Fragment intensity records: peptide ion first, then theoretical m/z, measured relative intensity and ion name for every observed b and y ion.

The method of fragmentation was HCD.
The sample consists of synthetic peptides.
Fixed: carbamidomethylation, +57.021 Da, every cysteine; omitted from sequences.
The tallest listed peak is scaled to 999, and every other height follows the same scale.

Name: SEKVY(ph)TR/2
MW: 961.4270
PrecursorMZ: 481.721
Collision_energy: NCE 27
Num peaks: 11
175.119 60 y1
217.082 130 b2
276.167 40 y2
345.177 60 b3
373.683 999 y5²⁺
438.205 80 y6²⁺
444.245 130 b4
519.196 430 y3
618.265 759 y4
687.275 30 b5
746.360 370 y5

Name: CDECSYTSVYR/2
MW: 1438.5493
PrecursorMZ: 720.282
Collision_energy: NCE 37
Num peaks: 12
175.119 490 y1
276.065 879 b2
338.182 310 y2
405.107 589 b3
437.251 120 y3
524.283 410 y4
625.330 559 y5
788.394 529 y6
875.426 999 y7
1035.456 649 y8
1164.499 330 y9
1279.526 170 y10

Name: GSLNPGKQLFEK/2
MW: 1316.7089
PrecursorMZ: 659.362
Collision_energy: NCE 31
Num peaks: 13
145.061 10 b2
147.113 40 y1
258.145 30 b3
276.155 30 y2
423.224 40 y3
473.771 30 y8²⁺
521.788 10 b10²⁺
530.793 999 y9²⁺
536.308 20 y4
587.335 90 y10²⁺
664.366 20 y5
1042.568 20 b10
1060.579 370 y9

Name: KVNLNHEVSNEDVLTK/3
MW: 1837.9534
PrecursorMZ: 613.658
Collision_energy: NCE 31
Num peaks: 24
147.113 380 y1
248.160 470 y2
342.214 90 b3
353.703 350 b6²⁺
361.245 280 y3
409.716 50 y7²⁺
418.225 719 b7²⁺
453.232 70 y8²⁺
460.313 260 y4
467.759 180 b8²⁺
511.275 140 b9²⁺
569.341 140 b5
575.340 160 y5
635.817 310 y11²⁺
690.331 420 b12²⁺
704.383 190 y6
706.399 120 b6
739.865 130 b13²⁺
749.381 689 y13²⁺
818.425 320 y7
835.442 130 b7
905.457 999 y8
1004.526 430 y9
1133.568 240 y10

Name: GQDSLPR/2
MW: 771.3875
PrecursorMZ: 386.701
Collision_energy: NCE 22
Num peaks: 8
175.119 20 y1
186.087 380 b2
272.172 240 y2
301.114 60 b3
358.190 50 y6²⁺
385.256 90 y3
472.288 280 y4
587.315 999 y5

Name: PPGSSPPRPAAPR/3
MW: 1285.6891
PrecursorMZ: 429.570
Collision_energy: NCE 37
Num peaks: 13
175.119 140 y1
195.113 10 b2
272.172 40 y2
343.209 10 y3
382.730 10 y7²⁺
426.198 30 b5
431.256 200 y8²⁺
474.772 80 y9²⁺
511.299 230 y5
518.288 150 y10²⁺
546.799 869 y11²⁺
595.325 999 y12²⁺
1015.532 30 b11

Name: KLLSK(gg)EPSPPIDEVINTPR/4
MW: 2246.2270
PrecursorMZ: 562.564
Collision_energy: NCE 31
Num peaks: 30
175.119 50 y1
242.186 20 b2
244.135 10 y4²⁺
272.172 90 y2
300.677 90 y5²⁺
355.270 80 b3
373.219 160 y3
407.245 10 b6²⁺
442.302 30 b4
472.246 20 y8²⁺
487.262 999 y4
499.287 60 b8²⁺
547.814 60 b9²⁺
577.314 10 y10²⁺
596.340 60 b10²⁺
600.346 649 y5
625.841 110 y11²⁺
652.882 80 b11²⁺
684.440 30 b5
699.415 80 y6
710.396 230 b12²⁺
717.883 20 y13²⁺
774.917 609 b13²⁺
813.483 90 b6
824.451 250 b14²⁺
828.457 30 y7
880.993 10 b15²⁺
943.484 50 y8
997.568 110 b8
1094.620 20 b9

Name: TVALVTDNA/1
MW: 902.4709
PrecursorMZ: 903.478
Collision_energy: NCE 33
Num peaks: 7
201.123 310 b2
204.098 90 y2
272.160 999 b3
385.245 599 b4
420.173 100 y4
484.313 70 b5
519.241 50 y5

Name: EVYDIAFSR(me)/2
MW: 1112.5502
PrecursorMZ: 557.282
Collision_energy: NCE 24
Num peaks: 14
189.135 20 y1
229.118 290 b2
276.167 120 y2
304.182 20 y5²⁺
392.182 60 b3
423.235 360 y3
443.227 150 y7²⁺
494.272 999 y4
507.209 100 b4
607.356 310 y5
620.293 30 b5
691.330 20 b6
722.383 420 y6
885.446 769 y7

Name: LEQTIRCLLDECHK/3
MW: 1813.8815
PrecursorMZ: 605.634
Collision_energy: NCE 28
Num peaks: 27
147.113 60 y1
243.134 999 b2
284.172 30 y2
344.640 20 y5²⁺
371.193 490 b3
401.182 20 y6²⁺
444.202 30 y3
451.232 40 b7²⁺
472.240 90 b4
507.774 30 b8²⁺
564.316 10 b9²⁺
573.245 100 y4
585.324 80 b5
615.790 90 y9²⁺
672.332 539 y10²⁺
688.272 889 y5
722.855 370 y11²⁺
741.425 40 b6
786.885 999 y12²⁺
801.356 150 y6
834.895 20 b13²⁺
851.406 390 y13²⁺
901.456 40 b7
914.440 310 y7
1014.540 30 b8
1074.471 490 y8
1230.572 879 y9

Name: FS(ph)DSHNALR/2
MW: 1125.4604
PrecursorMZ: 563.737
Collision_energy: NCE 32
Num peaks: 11
175.119 440 y1
288.203 140 y2
305.675 450 y5²⁺
349.191 829 y6²⁺
359.240 340 y3
406.704 150 y7²⁺
473.283 999 y4
490.203 20 y8²⁺
610.342 390 y5
697.374 599 y6
812.401 170 y7